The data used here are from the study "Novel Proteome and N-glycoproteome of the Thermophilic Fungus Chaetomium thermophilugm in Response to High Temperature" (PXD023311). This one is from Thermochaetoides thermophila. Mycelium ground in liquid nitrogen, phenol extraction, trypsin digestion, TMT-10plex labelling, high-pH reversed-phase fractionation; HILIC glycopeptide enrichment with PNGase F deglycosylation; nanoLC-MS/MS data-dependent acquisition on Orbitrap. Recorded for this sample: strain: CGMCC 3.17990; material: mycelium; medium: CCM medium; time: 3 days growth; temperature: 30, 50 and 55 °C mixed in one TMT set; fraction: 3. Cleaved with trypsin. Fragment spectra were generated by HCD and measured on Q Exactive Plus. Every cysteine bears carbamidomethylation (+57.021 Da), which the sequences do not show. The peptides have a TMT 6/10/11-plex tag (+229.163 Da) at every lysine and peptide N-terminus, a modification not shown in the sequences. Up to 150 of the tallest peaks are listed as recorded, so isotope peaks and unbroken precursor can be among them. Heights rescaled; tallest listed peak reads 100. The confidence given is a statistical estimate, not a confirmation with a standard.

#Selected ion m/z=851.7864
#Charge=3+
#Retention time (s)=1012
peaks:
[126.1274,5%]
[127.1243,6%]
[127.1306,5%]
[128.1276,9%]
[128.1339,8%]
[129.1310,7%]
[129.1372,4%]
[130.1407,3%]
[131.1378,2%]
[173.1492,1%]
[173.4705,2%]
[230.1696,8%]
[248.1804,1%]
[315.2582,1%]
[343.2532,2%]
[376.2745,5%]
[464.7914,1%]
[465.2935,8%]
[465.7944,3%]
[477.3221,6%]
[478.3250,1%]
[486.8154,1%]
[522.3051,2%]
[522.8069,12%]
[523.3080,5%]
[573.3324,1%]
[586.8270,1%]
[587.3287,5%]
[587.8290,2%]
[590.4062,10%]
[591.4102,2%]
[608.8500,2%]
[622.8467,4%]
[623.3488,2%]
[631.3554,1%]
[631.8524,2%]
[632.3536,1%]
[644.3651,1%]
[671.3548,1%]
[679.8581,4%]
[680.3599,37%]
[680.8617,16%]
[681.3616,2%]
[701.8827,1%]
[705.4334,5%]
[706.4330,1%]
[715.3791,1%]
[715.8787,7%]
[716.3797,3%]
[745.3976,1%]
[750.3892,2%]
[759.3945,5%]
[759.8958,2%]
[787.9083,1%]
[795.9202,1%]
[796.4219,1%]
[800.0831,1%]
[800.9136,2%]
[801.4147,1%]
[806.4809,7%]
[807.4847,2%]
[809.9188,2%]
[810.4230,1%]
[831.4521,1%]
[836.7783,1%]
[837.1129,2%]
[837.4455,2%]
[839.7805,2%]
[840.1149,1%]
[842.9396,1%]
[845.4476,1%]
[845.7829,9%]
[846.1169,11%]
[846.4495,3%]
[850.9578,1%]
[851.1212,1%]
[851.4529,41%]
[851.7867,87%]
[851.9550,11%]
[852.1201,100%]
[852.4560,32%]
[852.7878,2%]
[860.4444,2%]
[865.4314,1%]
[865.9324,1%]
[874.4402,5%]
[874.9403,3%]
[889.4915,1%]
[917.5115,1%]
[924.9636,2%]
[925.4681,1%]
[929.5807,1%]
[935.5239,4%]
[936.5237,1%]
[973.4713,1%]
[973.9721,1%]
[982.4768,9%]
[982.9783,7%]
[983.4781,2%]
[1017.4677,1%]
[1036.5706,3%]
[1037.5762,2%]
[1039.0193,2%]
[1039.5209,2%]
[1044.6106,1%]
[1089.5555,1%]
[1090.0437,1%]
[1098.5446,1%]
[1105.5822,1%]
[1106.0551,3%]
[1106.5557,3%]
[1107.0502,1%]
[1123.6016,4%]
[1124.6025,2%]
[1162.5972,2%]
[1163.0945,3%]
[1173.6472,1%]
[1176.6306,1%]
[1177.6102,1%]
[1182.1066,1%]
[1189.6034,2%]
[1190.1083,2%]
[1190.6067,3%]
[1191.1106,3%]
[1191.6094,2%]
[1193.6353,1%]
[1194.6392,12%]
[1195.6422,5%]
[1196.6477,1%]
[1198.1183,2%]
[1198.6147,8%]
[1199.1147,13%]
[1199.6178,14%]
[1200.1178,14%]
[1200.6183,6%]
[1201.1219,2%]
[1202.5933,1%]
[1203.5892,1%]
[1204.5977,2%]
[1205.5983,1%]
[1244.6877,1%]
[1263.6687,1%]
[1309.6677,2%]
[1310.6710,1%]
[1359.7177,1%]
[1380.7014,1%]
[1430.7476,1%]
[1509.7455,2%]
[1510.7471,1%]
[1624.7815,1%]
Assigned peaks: 376.2745 y1+, 477.3221 y2+, 590.4062 y3+, 705.4334 y4+, 806.4809 y5+, 935.5239 y6+, 1036.5706 y7+, 1123.6016 y8+, 1194.6392 y9+, 1309.6677 y10+, 1380.7014 y11+, 1509.7455 y12+, 1624.7815 y13+, 1106.0551 y17++, 343.2532 b1+, 929.5807 b5+, 465.2935 b5++, 1044.6106 b6+, 522.8069 b6++, 1173.6472 b7+, 587.3287 b7++, 1244.6877 b8+, 622.8467 b8++, 1359.7177 b9+, 680.3599 b9++, 1430.7476 b10+, 715.8787 b10++, 759.3945 b11++, 809.9188 b12++, 874.4402 b13++, 924.9636 b14++, 982.4768 b15++, 1039.0193 b16++, 917.5115 y6-H2O+, 1105.5822 y8-H2O+, 1176.6306 y9-H2O+, 1177.6102 y9-NH3+, 671.3548 b9-H2O++, 750.3892 b11-H2O++, 800.9136 b12-H2O++, 865.4314 b13-H2O++, 973.4713 b15-H2O++, 973.9721 b15-NH3++, 315.2582 a1+, 845.7829 prec-H2O+++, 851.7867 prec+++, 230.1696 intact tag, 126.1274 reporter, 127.1243 reporter, 127.1306 reporter, 128.1276 reporter, 128.1339 reporter, 129.1310 reporter, 129.1372 reporter, 130.1407 reporter, 131.1378 reporter, 465.7944 b5++ isotope, 478.3250 y2+ isotope, 523.3080 b6++ isotope, 587.8290 b7++ isotope, 591.4102 y3+ isotope, 623.3488 b8++ isotope, 680.8617 b9++ isotope, 681.3616 b9++ 2nd isotope, 706.4330 y4+ isotope, 716.3797 b10++ isotope, 759.8958 b11++ isotope, 801.4147 b12-H2O++ isotope, 807.4847 y5+ isotope, 810.4230 b12++ isotope, 846.1169 prec-H2O+++ isotope, 846.4495 prec-H2O+++ 2nd isotope, 852.1201 prec+++ isotope, 852.4560 prec+++ 2nd isotope, 852.7878 prec+++ 3rd isotope, 865.9324 b13-H2O++ isotope, 874.9403 b13++ isotope, 925.4681 b14++ isotope, 936.5237 y6+ isotope, 982.9783 b15++ isotope, 983.4781 b15++ 2nd isotope, 1037.5762 y7+ isotope, 1039.5209 b16++ isotope, 1106.5557 y17++ isotope, 1107.0502 y17++ 2nd isotope, 1124.6025 y8+ isotope, 1195.6422 y9+ isotope, 1196.6477 y9+ 2nd isotope, 1310.6710 y10+ isotope, 1510.7471 y12+ isotope
Rank 1: IGKGDDEAN[+0.9840]ASTETDLTK (0.99)
Modifications: deamidation on N9 | Molecular formula: C99[13C]12H184N23[15N]3O41 | Calculated mass: 2552.3426 Da | Mass error: -2.0 ppm | Protein match: Large ribosomal subunit protein uL3 (CTHT_0004490, G0RXW1) | Residues: 286-303 | Protein's organism: Chaetomium thermophilum | Measured neutral mass: 2552.337 Da | Order not fixed by the main ion series: G2-D5